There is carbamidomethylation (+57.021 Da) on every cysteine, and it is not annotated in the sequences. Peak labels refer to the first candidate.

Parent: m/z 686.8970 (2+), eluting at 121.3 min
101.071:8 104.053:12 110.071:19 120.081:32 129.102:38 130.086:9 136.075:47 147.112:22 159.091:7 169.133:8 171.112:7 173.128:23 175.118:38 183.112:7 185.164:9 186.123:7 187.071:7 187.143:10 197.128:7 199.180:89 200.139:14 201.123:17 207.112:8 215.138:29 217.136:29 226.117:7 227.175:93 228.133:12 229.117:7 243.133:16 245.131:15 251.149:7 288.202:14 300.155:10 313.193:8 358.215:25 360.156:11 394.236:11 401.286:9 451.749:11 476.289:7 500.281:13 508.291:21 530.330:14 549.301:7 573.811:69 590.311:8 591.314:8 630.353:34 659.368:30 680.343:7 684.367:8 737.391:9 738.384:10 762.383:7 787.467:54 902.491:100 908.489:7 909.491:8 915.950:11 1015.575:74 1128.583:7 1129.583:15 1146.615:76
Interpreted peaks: y1 +R = 175.118, y2 +L = 288.202, y3 +L = 401.286, y4 +E = 530.330, y5 +E = 659.368, y6 +K = 787.467, y6++ = 394.236, y7 +D = 902.491, y7++ = 451.749, y8 +I = 1015.575, y8++ = 508.291, y9 +M = 1146.615, y9++ = 573.811, y10++ +L = 630.353, b2 +LL = 227.175, b3 +M = 358.215, y9-NH3 = 1129.583, a2 = 199.180, internal ID-CO = 201.123, internal EL-CO = 215.138, internal LM-CO = 217.136, internal ID = 229.117, internal EL = 243.133, internal LM = 245.131, internal MID = 360.156, immonium M = 104.053
Candidate peptides:
* LLMIDKEELLR [secure]
Calculated monoisotopic mass: 1371.7796 Da; Error: -0.1 ppm; Matched intensity: 67%; Residues whose order the peaks leave open: none

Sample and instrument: Experimental condition: organism: microbial mat metagenome (Epsilon- and Gammaproteobacteria); material: filamentous microbial biofilm; setting: shallow-water marine gas vent, about 3 m depth; extract: total protein, Laemmli buffer and urea, in-gel trypsin digest; method: label-free nanoLC-MS/MS, C18, Q Exactive HF, data-dependent acquisition. The protein sample was treated with trypsin for digestion.